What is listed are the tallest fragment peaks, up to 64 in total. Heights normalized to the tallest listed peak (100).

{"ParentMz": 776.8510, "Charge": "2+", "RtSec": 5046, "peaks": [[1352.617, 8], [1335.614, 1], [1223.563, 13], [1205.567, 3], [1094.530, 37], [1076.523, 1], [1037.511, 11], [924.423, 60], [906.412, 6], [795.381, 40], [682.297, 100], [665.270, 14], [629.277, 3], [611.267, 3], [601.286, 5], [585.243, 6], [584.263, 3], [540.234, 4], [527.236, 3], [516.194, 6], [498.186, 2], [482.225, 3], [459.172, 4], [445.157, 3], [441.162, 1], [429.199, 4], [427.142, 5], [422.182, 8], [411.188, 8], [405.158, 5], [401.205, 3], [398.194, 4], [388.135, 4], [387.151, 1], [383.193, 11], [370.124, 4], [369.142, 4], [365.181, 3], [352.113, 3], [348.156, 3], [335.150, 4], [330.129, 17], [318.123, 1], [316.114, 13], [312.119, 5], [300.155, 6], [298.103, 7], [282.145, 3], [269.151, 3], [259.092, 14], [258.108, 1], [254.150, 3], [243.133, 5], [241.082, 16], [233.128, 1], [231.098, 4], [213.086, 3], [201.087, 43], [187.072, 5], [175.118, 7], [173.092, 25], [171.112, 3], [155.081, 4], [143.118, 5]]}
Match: AEEEGIELPYSC[+57.0215]R
Match confidence: 0.70
Alternative assignments: AEEEGLELPYSC[+57.0215]R - 0.30
The sequence fits with Ile and with Leu.
Observed mass: 1551.687 Da
Fragment ions for the leading candidate: GI-CO internal 143.12 | GI internal 171.11 | a_2 173.09 | y_1 175.12 | EG internal 187.07 | b_2 201.09 | EE-CO internal 231.10 | EE-H2O internal 241.08 | IE internal 243.13 | EE internal 259.09 | EGI-H2O internal 282.15 | EEG-H2O internal 298.10 | EGI internal 300.16 | b_3-H2O 312.12 | EEG internal 316.11 | y_2-NH3 318.12 | b_3 330.13 | y_2 335.15 | PYS internal 348.16 | EEE-H2O internal 370.12 | EEE internal 388.14 | y_6²⁺ 398.19 | y_3-NH3 405.16 | y_3 422.18 | EEGI internal 429.20 | b_4-H2O 441.16 | EEEG internal 445.16 | b_4 459.17 | b_5-H2O 498.19 | b_5 516.19 | y_4 585.24 | a_6 601.29 | b_6-H2O 611.27 | b_6 629.28 | y_5-NH3 665.27 | y_5 682.30 | y_6 795.38 | y_7-H2O 906.41 | y_7 924.42 | y_8 1037.51 | y_9-H2O 1076.52 | y_9 1094.53 | y_10-H2O 1205.57 | y_10 1223.56 | y_11 1352.62

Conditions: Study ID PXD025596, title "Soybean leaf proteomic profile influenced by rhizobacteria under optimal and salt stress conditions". The sample derives from Glycine max. Experimental condition: material: leaf; setting: growth chamber, vermiculite; time: 28 days after planting. Protein cleavage by trypsin. Source instrument: Q Exactive HF.